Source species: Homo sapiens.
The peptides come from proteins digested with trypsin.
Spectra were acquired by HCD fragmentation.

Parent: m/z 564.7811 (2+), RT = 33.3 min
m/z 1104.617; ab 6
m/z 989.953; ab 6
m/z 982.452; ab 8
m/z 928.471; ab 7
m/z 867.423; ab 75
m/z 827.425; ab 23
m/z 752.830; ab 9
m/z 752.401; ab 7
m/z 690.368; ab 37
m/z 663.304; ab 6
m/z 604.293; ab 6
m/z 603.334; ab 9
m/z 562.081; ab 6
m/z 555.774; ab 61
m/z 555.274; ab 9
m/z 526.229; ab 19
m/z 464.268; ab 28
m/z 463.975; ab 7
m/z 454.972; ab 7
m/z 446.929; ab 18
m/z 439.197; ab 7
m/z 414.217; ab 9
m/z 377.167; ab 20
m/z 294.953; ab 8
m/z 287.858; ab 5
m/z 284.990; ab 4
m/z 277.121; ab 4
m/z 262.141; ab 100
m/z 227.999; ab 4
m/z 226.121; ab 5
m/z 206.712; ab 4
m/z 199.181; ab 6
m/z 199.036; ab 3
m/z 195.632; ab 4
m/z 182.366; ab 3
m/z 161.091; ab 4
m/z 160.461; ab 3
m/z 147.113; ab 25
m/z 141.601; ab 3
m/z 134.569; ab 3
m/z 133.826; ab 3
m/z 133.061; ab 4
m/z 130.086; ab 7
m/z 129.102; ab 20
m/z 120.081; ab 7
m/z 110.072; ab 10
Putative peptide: [Acetyl]-GTTHSLLDDK
Confidence: near certain, 99%
Monoisotopic mass: 1127.5459 Da
Precursor error: +1.6 ppm
Explained intensity: 70%
Bonds covered: 7 of 9
Source protein: Regulator of G-protein signaling 1 (RGS1, Q08116)
Position in protein: 28-37
Organism: Homo sapiens
Measured neutral mass: 1127.548 Da
Stretches of unproven order: G1-T2
Labelled peaks:
- y1, 147.113
- y2, 262.141
- y3, 377.167
- y5, 603.334
- y6, 690.368
- y7, 827.425
- y7++, 414.217
- y8, 928.471
- b4, 439.197
- b5, 526.229
- b7, 752.401
- b8, 867.423
- b9, 982.452
- y1-H2O, 129.102
- y1-NH3, 130.086
- parent-H2O++, 555.774
- immonium H, 110.072